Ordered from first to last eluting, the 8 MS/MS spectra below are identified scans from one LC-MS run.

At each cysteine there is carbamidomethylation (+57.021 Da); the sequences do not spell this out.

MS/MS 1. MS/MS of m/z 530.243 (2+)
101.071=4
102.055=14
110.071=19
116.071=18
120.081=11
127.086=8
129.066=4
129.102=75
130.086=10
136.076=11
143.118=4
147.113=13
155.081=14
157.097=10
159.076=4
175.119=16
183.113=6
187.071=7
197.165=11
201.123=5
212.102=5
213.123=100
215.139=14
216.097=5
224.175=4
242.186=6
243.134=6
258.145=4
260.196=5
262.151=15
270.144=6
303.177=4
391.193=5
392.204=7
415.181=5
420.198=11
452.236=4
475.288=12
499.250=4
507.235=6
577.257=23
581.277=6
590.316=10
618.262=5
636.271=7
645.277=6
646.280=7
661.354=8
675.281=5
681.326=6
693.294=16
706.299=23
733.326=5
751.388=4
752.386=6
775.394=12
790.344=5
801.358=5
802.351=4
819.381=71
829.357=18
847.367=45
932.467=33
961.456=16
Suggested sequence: GGPAHSEGPGPP (0.90)
Mods: none; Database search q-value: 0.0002; Protein: Rhomboid domain-containing protein 3 (RHBDD3, Q9Y3P4); Location: 375-386
Assigned peaks:
- y2, 213.12
- b10, 847.37
- imm H, 110.07
- y1, 116.07
- b10-H2O, 829.36
- b8, 693.29
- imm E, 102.06
- b5, 420.20
- a5, 392.20
- b7, 636.27
- y3, 270.14
- b6, 507.24
- b8-H2O, 675.28
- b7-H2O, 618.26
- b3, 212.10
- b9, 790.34
- b10-H2O++, 415.18
Apparently also in the isolation window: VGENADSQIK, charge 2, m/z 530.77; its peaks: y1 147.11, b2 157.10, y2 260.20, y4 475.29, y5 590.32, y6 661.35, y7 775.39, y9 961.46

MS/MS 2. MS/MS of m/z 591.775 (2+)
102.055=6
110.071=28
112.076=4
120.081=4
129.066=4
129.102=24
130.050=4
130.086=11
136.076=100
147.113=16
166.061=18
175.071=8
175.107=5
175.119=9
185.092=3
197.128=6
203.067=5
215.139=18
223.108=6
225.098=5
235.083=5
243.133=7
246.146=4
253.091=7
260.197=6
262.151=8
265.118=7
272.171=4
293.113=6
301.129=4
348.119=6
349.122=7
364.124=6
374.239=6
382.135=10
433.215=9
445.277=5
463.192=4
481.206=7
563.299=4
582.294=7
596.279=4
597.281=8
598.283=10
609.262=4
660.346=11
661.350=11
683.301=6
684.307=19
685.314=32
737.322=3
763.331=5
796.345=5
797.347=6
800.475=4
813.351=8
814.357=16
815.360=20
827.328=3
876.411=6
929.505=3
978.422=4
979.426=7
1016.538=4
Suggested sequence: EIIEQM(ox)EM(ox)K (0.90)
Mods: oxidation on M6 and oxidation on M8; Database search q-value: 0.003; Protein: Exocyst complex component 5 (EXOC5, O00471); Location: 523-531
Assigned peaks:
- y1-H2O, 129.10
- a2, 215.14
- y1, 147.11
- y1-NH3, 130.09
- b2, 243.13
- a1, 102.06
- y7-CH4SO, 876.41
- y6-CH4SO, 763.33
- y6, 827.33

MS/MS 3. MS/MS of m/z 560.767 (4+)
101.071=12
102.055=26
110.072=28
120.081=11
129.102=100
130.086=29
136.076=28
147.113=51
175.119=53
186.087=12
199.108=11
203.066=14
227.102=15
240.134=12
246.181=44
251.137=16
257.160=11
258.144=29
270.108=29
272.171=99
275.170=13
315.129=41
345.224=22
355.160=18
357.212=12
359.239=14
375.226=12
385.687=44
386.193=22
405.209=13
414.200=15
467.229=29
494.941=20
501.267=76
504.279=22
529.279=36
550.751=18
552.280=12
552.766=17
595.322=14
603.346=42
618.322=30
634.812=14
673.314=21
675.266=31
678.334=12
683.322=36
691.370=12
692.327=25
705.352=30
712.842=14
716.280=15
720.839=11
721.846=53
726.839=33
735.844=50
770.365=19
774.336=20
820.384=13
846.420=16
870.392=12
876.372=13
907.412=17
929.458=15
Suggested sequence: GDREEEVERPVSSPGDPEQK (0.90)
Mods: none; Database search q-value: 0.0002; Protein: Zinc finger ZZ-type and EF-hand domain-containing protein 1 (ZZEF1, O43149); Location: 2432-2451
Assigned peaks:
- y1-H2O, 129.10
- y4, 501.27
- y1, 147.11
- b13++, 735.84
- y7++, 385.69
- b12-H2O++, 683.32
- b13-H2O++, 726.84
- y1-NH3, 130.09
- y2-NH3, 258.14
- internal-PGD, 270.11
- imm E, 102.06
- b12++, 692.33
- y6, 673.31
- y7, 770.37
- b9++, 550.75
- internal-PEQ, 355.16
- y4++, 251.14
- b6, 716.28
- y2, 275.17
- imm Q, 101.07
- b16++, 870.39
- y2-H2O, 257.16
Apparently also in the isolation window: DSGRGDSVSDSGSDALR, charge 3, m/z 560.92; its peaks: y1 175.12, b2 203.07, y3 359.24, y6 618.32, b7 675.27, y7 705.35, b8 774.34, y8 820.38, y9 907.41

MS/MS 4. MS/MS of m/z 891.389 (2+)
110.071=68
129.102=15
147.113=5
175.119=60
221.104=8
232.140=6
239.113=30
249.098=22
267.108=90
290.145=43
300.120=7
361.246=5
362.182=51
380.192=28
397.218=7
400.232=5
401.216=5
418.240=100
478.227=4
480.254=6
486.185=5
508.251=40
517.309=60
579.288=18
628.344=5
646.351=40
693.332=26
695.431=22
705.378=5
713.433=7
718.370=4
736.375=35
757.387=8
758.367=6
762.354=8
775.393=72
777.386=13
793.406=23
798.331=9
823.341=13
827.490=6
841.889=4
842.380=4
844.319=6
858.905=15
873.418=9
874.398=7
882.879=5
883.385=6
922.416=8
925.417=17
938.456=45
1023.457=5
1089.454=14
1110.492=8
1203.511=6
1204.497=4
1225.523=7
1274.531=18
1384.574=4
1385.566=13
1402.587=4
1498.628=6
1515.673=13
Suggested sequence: VSPSDADSTVSEESSER (0.90)
Mods: none; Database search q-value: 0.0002; Protein: UPF0606 protein KIAA1549 (KIAA1549, Q9HCM3); Location: 1411-1427
Assigned peaks:
- y1, 175.12
- y7, 823.34
- y15++, 798.33
- y8, 922.42
- y10, 1110.49
- y11, 1225.52
- p-NH3++ 13C, 883.39
- y14, 1498.63
- p-NH3++, 882.88
- y9, 1023.46
- y4, 478.23

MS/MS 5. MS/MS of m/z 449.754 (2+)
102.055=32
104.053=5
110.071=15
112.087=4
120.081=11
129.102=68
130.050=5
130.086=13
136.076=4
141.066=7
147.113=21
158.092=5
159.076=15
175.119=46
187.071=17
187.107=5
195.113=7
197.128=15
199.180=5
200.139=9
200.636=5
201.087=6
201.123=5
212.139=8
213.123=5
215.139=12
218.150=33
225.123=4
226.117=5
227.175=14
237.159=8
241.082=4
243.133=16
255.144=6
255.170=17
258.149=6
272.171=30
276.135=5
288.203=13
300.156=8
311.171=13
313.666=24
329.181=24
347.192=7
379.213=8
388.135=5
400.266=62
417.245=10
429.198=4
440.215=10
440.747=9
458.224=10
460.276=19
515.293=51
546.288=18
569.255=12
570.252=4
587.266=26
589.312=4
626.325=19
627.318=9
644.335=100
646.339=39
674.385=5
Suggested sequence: (pyro)-QLKEELR (0.90)
Mods: cyclisation to pyroglutamate on the N-terminus; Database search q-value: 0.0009; Protein: Transcriptional repressor p66-alpha (GATAD2A, Q86YP4); Location: 147-153
Assigned peaks:
- y1, 175.12
- imm E, 102.06
- y5-NH3++, 329.18
- y4, 546.29
- a2, 197.13
- y2, 288.20
- y3, 417.25
- p-H2O++, 440.75
- y1-NH3, 158.09
- y5, 674.39
- b2, 225.12
- imm R-NH3, 112.09
Apparently also in the isolation window: KAEEELGELEAK, charge 3, m/z 449.23; its peaks: y1 147.11, b2 200.14, y2 218.15, y3 347.19, b4 458.22, y4 460.28, b5 587.27, y6 646.34

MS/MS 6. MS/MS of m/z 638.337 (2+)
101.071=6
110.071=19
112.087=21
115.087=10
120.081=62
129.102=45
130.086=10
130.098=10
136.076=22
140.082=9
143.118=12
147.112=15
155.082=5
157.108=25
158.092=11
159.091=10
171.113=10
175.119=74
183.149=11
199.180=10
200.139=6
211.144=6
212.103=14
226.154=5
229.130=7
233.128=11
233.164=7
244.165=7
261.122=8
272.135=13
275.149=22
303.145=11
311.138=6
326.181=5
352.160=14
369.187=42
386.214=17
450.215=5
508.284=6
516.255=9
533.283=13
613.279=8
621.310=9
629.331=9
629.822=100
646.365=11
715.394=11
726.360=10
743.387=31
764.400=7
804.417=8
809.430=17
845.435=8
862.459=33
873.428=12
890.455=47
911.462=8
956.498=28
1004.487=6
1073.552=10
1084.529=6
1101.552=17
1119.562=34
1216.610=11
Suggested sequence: RYFYLFPNR (0.99)
Mods: none; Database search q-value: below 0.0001
Assigned peaks:
- p-NH3++, 629.82
- y1, 175.12
- imm F, 120.08
- b6, 890.46
- y3-NH3, 369.19
- y8, 1119.56
- a6, 862.46
- b5, 743.39
- y7, 956.50
- y1-H2O, 157.11
- imm Y, 136.08
- imm R-NH3, 112.09
- y3, 386.21
- b8, 1101.55
- y6, 809.43
- internal-PN, 212.10
- y4, 533.28
- y2-NH3, 272.14
- b6-NH3, 873.43
- a5, 715.39
- b2-NH3, 303.15
- y5, 646.37
- y1-NH3, 158.09
- a8, 1073.55
- b5-NH3, 726.36
- p-H2O++, 629.33
- y4-NH3, 516.26
- b4-NH3, 613.28
- b8-NH3, 1084.53
- internal-YF, 311.14
- b3-NH3, 450.22

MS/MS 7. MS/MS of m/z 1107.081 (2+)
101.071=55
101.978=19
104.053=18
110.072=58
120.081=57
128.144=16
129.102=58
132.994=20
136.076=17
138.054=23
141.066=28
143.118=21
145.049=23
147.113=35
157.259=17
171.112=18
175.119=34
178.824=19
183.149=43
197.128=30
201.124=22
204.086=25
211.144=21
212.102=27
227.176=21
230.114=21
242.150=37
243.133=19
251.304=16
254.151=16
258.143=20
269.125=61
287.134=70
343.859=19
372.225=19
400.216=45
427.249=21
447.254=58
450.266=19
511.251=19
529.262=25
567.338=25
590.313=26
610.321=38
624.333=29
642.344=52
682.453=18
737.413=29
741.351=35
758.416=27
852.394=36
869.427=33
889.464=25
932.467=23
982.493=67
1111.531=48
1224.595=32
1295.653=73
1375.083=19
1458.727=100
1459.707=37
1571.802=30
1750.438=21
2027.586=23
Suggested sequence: GTQLLEIYALEIQMYTAQK (0.95)
Mods: none; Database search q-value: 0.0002; Protein: COP9 signalosome complex subunit 2 (COPS2, P61201); Location: 191-209
Assigned peaks:
- y12, 1458.73
- y11, 1295.65
- b3, 287.13
- y8, 982.49
- b3-H2O, 269.13
- y4, 447.25
- y1-H2O, 129.10
- imm Q, 101.07
- b6, 642.34
- y9, 1111.53
- b4, 400.22
- y5, 610.32
- internal-QL, 242.15
- y7-NH3, 852.39
- y1, 147.11
- y6, 741.35
- y7, 869.43
- y13, 1571.80
- b6-H2O, 624.33
- b7-H2O, 737.41
- b2-H2O, 141.07
- internal-TQ-H2O, 212.10
- internal-TQ, 230.11
- internal-LL, 227.18
- y2-NH3, 258.14
- internal-LE, 243.13
- imm M, 104.05
- imm Y, 136.08

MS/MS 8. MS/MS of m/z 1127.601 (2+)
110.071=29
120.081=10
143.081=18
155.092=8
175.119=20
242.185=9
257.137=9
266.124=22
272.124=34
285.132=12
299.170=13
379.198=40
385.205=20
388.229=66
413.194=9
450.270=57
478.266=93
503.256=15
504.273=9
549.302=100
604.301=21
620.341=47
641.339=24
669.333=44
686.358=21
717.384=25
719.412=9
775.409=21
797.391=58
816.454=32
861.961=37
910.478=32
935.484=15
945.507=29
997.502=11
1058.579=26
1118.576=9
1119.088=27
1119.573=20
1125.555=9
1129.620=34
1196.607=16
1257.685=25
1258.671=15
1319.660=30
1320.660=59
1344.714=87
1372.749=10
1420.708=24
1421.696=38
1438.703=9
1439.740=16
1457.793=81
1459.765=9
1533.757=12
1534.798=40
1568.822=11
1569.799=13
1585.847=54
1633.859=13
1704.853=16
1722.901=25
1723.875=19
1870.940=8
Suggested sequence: AAELFHQLSQALEVLTDAAAR (0.99)
Mods: none; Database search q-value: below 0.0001; Protein: DnaJ homolog subfamily C member 17 (DNAJC17, Q9NVM6); Location: 49-69
Assigned peaks:
- y13, 1344.71
- y14, 1457.79
- y4, 388.23
- b7, 797.39
- y15, 1585.85
- y12-H2O++, 620.34
- b6, 669.33
- b13-NH3, 1421.70
- y16++, 861.96
- y11, 1129.62
- b3, 272.12
- b8, 910.48
- y8, 816.45
- y9, 945.51
- imm H, 110.07
- p-NH3++, 1119.09
- y10, 1058.58
- y7, 717.38
- y16, 1722.90
- y12, 1257.69
- a6, 641.34
- b13-H2O, 1420.71
- internal-HQ, 266.12
- y6, 604.30
- y1, 175.12
- b4, 385.21
- b2, 143.08
- b11, 1196.61
- y17++, 935.48
- y5, 503.26
- b15-NH3, 1633.86
- internal-FH, 285.13
- b9, 997.50
- y15-NH3, 1568.82
- imm F, 120.08
- b10, 1125.56
- p-H2O++, 1118.58
- internal-FH-CO, 257.14
- internal-FHQ, 413.19

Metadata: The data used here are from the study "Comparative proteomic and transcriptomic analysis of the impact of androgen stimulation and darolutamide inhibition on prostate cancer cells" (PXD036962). The sample was sourced from Homo sapiens. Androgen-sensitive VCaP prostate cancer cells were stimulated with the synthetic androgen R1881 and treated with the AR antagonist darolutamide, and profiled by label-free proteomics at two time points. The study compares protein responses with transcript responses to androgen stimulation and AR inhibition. Sample conditions: strain: VCaP; material: prostate cancer cell line. Digestion protease: trypsin. Instrument = Q Exactive Plus; fragmentation = HCD.